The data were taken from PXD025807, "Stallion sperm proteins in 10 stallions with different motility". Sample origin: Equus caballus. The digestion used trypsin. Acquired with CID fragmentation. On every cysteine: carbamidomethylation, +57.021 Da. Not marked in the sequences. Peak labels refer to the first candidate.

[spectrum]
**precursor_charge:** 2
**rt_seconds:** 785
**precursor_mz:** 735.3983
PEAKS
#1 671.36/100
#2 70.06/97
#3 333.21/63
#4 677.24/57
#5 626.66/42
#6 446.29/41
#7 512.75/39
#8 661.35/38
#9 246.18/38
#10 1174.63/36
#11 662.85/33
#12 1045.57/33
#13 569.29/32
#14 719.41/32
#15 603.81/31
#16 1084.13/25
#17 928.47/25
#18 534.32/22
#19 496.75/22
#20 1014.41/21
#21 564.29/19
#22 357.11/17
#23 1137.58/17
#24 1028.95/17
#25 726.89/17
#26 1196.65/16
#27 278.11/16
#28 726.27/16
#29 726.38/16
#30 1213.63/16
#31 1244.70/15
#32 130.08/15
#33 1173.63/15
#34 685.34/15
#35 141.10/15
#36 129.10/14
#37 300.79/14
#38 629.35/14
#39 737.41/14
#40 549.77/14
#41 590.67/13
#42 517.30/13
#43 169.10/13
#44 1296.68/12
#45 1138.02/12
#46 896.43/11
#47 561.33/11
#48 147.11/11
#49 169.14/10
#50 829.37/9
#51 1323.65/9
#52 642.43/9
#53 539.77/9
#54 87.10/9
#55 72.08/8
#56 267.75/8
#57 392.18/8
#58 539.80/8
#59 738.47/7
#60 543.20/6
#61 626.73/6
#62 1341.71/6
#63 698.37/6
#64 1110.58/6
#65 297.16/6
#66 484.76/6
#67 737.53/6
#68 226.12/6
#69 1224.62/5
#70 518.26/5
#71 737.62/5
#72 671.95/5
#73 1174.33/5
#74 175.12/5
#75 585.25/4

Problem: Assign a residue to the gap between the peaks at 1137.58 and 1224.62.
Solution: A gap of 87.04 fits serine (S), residue mass 87.03.

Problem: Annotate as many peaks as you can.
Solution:
- 671.36: y12++
- 70.06: imm(P)
- 333.21: y3
- 446.29: y4
- 512.75: b10++
- 246.18: y2
- 662.85: y12-NH3++
- 1045.57: y9
- 569.29: b11++
- 603.81: b12-H2O++
- 1137.58: b11
- 726.89: precursor-NH3++
- 726.38: precursor-H2O++
- 1244.70: y11
- 130.08: y1-NH3
- 1173.63: y10
- 129.10: y1-H2O
- 147.11: y1
- 1323.65: b13
- 72.08: imm(V)
- 1341.71: y12
- 698.37: y13-NH3++
- 226.12: b3
- 1224.62: b12

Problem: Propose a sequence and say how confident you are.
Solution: GAPAQSCRPVLSVK, probability 99%

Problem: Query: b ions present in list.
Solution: b3, b10, b11, b12 and b13.